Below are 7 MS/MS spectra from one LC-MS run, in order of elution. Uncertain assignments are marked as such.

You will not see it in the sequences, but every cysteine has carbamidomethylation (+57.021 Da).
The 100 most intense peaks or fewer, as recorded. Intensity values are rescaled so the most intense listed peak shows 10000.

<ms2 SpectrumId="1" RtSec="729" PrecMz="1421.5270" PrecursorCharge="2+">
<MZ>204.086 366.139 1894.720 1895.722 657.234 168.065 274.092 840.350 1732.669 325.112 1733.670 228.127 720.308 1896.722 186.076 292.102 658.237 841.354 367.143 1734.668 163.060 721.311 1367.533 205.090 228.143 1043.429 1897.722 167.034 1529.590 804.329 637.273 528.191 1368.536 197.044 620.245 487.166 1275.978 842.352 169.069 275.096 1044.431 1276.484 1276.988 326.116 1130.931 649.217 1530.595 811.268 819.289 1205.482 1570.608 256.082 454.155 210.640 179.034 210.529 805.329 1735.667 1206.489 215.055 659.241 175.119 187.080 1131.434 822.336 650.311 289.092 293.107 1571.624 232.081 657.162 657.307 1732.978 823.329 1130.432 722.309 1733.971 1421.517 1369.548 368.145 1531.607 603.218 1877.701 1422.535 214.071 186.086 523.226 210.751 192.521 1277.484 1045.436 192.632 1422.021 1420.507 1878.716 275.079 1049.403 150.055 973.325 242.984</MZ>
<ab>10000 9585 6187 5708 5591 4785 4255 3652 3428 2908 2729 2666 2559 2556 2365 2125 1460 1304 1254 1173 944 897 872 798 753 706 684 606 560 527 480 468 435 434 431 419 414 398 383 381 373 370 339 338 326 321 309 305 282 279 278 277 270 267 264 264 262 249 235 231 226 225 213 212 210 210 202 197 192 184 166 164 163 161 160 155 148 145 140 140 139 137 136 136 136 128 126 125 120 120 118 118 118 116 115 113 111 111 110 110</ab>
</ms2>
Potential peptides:
1) MSFN(HexNAc3Hex4NeuAc2)CSTR - 90%
Molecular formula: C109H176N18O65S2 | Share of listed intensity explained: 70% | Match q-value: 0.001
Fragment annotation:
168.065 → HexNAc-2H2O
169.069 → HexNAc-2H2O isotope
175.119 → y1
186.076 → HexNAc-H2O
187.080 → HexNAc-H2O isotope
204.086 → HexNAc
205.090 → HexNAc isotope
274.092 → NeuAc-H2O
275.079 → int(NC)
275.096 → NeuAc-H2O isotope
292.102 → NeuAc
293.107 → NeuAc isotope
366.139 → HexHexNAc
367.143 → HexHexNAc isotope
368.145 → HexHexNAc 2nd isotope
523.226 → y4
528.191 → Hex2HexNAc
620.245 → y5-NH3
637.273 → y5
657.234 → HexHexNAcNeuAc
658.237 → HexHexNAcNeuAc isotope
659.241 → HexHexNAcNeuAc 2nd isotope
811.268 → b7-NH3
1205.482 → Y1
1206.489 → Y1 isotope
1570.608 → Y3
1571.624 → Y3 isotope
1732.669 → Y4
1733.670 → Y4 isotope
1734.668 → Y4 2nd isotope
1735.667 → Y4 3rd isotope
1894.720 → Y5
1895.722 → Y5 isotope
1896.722 → Y5 2nd isotope
1897.722 → Y5 3rd isotope

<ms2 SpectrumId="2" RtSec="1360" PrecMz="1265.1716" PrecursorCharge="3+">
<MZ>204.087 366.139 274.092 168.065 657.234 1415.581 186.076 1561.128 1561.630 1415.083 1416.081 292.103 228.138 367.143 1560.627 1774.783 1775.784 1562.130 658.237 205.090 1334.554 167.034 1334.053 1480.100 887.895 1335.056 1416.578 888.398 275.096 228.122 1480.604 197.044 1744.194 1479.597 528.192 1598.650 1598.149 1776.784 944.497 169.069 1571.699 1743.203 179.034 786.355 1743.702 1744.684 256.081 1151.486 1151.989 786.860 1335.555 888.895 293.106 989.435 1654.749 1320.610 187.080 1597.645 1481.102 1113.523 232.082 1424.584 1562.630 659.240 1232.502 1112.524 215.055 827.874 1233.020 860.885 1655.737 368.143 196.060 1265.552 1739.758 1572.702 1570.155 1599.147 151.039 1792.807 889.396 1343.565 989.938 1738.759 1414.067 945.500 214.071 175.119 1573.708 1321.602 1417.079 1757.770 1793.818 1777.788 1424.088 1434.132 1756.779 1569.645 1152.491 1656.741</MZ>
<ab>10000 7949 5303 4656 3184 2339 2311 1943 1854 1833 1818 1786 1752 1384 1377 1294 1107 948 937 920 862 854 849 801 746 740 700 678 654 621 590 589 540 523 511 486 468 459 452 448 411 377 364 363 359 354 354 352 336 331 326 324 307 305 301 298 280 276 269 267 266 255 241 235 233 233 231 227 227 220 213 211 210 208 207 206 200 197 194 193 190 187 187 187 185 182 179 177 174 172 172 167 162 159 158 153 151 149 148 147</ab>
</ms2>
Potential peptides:
1) NHSCEPCQTLAVR, glycosylated (about 2222 Da of glycan, composition uncertain) - 90%
Fragment annotation:
168.065 → HexNAc-2H2O
169.069 → HexNAc-2H2O isotope
175.119 → y1
186.076 → HexNAc-H2O
187.080 → HexNAc-H2O isotope
204.087 → HexNAc
205.090 → HexNAc isotope
274.092 → NeuAc-H2O
275.096 → NeuAc-H2O isotope
292.103 → NeuAc
293.106 → NeuAc isotope
366.139 → HexHexNAc
367.143 → HexHexNAc isotope
368.143 → HexHexNAc 2nd isotope
528.192 → Hex2HexNAc
657.234 → HexHexNAcNeuAc
658.237 → HexHexNAcNeuAc isotope
659.240 → HexHexNAcNeuAc 2nd isotope
786.355 → Y0++
786.860 → Y0++ isotope
887.895 → Y1++
888.398 → Y1++ isotope
888.895 → Y1++ 2nd isotope
889.396 → Y1++ 3rd isotope
944.497 → y8
945.500 → y8 isotope
989.435 → Y2++
989.938 → Y2++ isotope
1151.486 → Y4++
1151.989 → Y4++ isotope
1152.491 → Y4++ 2nd isotope
1232.502 → Y5++
1320.610 → y11
1321.602 → y11 isotope
1571.699 → Y0
1572.702 → Y0 isotope
1573.708 → Y0 2nd isotope
1774.783 → Y1
1775.784 → Y1 isotope
1776.784 → Y1 2nd isotope
1777.788 → Y1 3rd isotope

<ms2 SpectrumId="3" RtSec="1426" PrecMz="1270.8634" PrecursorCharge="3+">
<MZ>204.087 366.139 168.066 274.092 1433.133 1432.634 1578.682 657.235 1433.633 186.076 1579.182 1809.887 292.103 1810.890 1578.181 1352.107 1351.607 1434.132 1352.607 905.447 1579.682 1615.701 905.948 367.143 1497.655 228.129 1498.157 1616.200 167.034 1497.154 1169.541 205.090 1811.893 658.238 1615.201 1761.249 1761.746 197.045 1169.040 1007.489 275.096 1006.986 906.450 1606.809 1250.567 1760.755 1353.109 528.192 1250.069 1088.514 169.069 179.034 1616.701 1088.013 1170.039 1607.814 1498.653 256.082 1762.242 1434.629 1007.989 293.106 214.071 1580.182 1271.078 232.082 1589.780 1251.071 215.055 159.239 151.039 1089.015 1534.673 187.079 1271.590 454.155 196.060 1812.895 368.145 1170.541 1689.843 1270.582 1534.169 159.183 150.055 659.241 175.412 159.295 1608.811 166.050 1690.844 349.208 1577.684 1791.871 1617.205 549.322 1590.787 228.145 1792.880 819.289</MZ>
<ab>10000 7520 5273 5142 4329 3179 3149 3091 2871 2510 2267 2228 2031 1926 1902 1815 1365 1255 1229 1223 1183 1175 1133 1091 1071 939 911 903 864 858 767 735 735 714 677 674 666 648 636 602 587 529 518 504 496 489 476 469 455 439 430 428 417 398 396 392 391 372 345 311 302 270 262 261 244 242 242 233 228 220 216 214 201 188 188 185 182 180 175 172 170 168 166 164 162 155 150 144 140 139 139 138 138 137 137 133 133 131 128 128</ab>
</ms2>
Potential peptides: no reliable match

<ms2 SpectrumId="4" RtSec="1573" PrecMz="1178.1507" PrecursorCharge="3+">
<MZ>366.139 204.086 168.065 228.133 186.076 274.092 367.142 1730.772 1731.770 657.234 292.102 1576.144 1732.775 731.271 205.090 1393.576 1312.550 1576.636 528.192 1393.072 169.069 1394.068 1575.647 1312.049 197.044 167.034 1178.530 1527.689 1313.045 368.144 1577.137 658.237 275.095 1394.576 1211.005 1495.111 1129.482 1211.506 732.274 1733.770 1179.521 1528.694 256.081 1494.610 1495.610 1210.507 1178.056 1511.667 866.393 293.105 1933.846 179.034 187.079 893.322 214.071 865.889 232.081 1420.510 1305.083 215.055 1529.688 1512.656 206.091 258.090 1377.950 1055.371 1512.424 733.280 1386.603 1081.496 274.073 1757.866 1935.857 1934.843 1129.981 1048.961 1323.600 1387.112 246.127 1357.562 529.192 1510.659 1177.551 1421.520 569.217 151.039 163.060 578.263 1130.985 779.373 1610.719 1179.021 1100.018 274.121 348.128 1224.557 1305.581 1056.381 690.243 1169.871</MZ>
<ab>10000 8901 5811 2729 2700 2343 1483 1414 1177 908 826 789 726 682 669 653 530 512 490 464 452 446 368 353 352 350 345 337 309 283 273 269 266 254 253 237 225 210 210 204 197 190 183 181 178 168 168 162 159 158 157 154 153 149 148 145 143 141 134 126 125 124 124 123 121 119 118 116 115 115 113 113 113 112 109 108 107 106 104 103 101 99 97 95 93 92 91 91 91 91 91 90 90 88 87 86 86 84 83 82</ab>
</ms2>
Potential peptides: unassigned

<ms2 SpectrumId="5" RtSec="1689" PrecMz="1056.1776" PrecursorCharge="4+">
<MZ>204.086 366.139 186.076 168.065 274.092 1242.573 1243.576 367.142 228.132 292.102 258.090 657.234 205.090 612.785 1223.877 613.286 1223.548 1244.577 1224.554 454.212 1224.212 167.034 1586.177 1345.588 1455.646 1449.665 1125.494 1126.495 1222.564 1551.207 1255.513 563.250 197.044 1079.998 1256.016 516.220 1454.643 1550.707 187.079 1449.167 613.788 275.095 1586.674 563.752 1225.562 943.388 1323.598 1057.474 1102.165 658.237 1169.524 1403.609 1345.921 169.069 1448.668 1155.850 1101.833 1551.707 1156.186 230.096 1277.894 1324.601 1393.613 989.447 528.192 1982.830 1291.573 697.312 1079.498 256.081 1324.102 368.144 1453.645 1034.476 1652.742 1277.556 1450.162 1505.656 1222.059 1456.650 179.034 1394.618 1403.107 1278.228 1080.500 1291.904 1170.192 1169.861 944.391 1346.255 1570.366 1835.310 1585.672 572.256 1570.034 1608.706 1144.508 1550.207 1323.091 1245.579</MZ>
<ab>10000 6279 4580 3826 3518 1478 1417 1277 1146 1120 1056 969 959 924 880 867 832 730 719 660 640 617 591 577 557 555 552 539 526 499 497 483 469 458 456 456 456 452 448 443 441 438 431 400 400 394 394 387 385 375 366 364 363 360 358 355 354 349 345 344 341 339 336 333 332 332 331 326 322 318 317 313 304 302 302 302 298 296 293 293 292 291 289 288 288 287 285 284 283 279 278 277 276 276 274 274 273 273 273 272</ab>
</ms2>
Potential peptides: unidentified

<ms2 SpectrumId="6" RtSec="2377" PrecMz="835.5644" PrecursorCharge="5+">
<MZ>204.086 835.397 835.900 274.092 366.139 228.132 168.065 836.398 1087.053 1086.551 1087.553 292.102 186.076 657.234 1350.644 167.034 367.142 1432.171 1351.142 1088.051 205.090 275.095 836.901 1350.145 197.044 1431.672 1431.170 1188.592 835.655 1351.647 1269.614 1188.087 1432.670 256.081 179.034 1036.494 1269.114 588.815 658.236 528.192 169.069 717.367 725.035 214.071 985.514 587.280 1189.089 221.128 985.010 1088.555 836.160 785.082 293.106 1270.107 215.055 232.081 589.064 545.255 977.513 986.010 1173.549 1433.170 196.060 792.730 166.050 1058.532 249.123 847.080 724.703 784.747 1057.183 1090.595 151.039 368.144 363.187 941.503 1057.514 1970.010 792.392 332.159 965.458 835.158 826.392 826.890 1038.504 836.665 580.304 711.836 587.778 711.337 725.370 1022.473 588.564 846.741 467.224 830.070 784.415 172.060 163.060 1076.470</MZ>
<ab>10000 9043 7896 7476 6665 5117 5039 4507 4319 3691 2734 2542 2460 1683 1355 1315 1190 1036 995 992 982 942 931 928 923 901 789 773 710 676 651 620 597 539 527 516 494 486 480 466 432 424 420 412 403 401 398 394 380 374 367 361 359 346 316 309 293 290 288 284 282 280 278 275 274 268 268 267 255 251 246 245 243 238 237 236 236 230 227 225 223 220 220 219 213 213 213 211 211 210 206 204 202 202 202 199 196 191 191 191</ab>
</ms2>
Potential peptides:
1) TIHDLHLFIENIDFN(HexNAc4Hex5NeuAc2)K - 90%
Molecular formula: C175H273N29O87 | Share of listed intensity explained: 65% | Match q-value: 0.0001
Fragment annotation:
168.065 → HexNAc-2H2O
169.069 → HexNAc-2H2O isotope
186.076 → HexNAc-H2O
204.086 → HexNAc
205.090 → HexNAc isotope
228.132 → int(NI)
274.092 → NeuAc-H2O
275.095 → NeuAc-H2O isotope
292.102 → NeuAc
293.106 → NeuAc isotope
366.139 → HexHexNAc
367.142 → HexHexNAc isotope
368.144 → HexHexNAc 2nd isotope
467.224 → b4
528.192 → Hex2HexNAc
580.304 → b5
657.234 → HexHexNAcNeuAc
658.236 → HexHexNAcNeuAc isotope
717.367 → b6
724.703 → Y1+++
725.035 → Y1+++ isotope
725.370 → Y1+++ 2nd isotope
792.392 → Y2+++
792.730 → Y2+++ isotope
977.513 → b8
985.010 → Y0++
985.514 → Y0++ isotope
986.010 → Y0++ 2nd isotope
1086.551 → Y1++
1087.053 → Y1++ isotope
1087.553 → Y1++ 2nd isotope
1088.051 → Y1++ 3rd isotope
1090.595 → b9
1188.087 → Y2++
1188.592 → Y2++ isotope
1189.089 → Y2++ 2nd isotope
1269.114 → Y3++
1269.614 → Y3++ isotope
1270.107 → Y3++ 2nd isotope
1350.145 → Y4++
1350.644 → Y4++ isotope
1351.142 → Y4++ 2nd isotope
1351.647 → Y4++ 3rd isotope
1431.170 → Y5++
1431.672 → Y5++ isotope
1432.171 → Y5++ 2nd isotope
1432.670 → Y5++ 3rd isotope

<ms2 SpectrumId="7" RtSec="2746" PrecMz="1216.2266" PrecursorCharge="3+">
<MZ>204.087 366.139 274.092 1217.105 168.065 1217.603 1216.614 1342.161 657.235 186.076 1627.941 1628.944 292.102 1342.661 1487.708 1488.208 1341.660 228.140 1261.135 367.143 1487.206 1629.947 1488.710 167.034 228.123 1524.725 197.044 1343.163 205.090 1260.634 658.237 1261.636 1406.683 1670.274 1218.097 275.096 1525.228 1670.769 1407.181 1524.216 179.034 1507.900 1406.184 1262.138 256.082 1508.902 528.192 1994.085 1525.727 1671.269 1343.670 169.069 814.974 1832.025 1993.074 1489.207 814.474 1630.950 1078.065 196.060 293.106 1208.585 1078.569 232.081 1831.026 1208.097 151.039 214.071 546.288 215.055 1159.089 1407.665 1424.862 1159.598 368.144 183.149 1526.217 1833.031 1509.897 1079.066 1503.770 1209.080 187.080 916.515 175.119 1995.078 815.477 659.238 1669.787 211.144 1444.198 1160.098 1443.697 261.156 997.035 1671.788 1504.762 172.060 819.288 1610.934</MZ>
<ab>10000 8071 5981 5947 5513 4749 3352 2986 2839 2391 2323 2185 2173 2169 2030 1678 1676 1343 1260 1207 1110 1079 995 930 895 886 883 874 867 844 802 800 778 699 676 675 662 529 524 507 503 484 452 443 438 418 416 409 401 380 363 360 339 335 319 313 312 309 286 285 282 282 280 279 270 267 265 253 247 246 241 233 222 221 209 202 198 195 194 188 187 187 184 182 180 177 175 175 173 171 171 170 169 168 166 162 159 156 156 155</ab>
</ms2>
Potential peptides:
1) LPPGLLANFTLLR, glycosylated (about 2222 Da of glycan, composition uncertain) - 90%
Fragment annotation:
168.065 → HexNAc-2H2O
169.069 → HexNAc-2H2O isotope
175.119 → y1
183.149 → a2
186.076 → HexNAc-H2O
187.080 → HexNAc-H2O isotope
204.087 → HexNAc
205.090 → HexNAc isotope
211.144 → b2
274.092 → NeuAc-H2O
275.096 → NeuAc-H2O isotope
292.102 → NeuAc
293.106 → NeuAc isotope
366.139 → HexHexNAc
367.143 → HexHexNAc isotope
368.144 → HexHexNAc 2nd isotope
528.192 → Hex2HexNAc
657.235 → HexHexNAcNeuAc
658.237 → HexHexNAcNeuAc isotope
659.238 → HexHexNAcNeuAc 2nd isotope
814.474 → Y1++
814.974 → Y1++ isotope
815.477 → Y1++ 2nd isotope
997.035 → Y3++
1078.065 → Y4++
1078.569 → Y4++ isotope
1079.066 → Y4++ 2nd isotope
1159.089 → Y5++
1159.598 → Y5++ isotope
1160.098 → Y5++ 2nd isotope
1424.862 → Y0
1627.941 → Y1
1628.944 → Y1 isotope
1629.947 → Y1 2nd isotope
1630.950 → Y1 3rd isotope
1831.026 → Y2
1832.025 → Y2 isotope
1833.031 → Y2 2nd isotope
1993.074 → Y3
1994.085 → Y3 isotope
1995.078 → Y3 2nd isotope

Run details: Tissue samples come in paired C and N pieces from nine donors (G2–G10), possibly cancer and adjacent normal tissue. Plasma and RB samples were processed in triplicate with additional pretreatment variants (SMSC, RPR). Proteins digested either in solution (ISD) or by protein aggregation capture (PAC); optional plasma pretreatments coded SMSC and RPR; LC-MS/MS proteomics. Experimental condition: material: serum. For digestion, trypsin was used. Note that fragmentation was by HCD.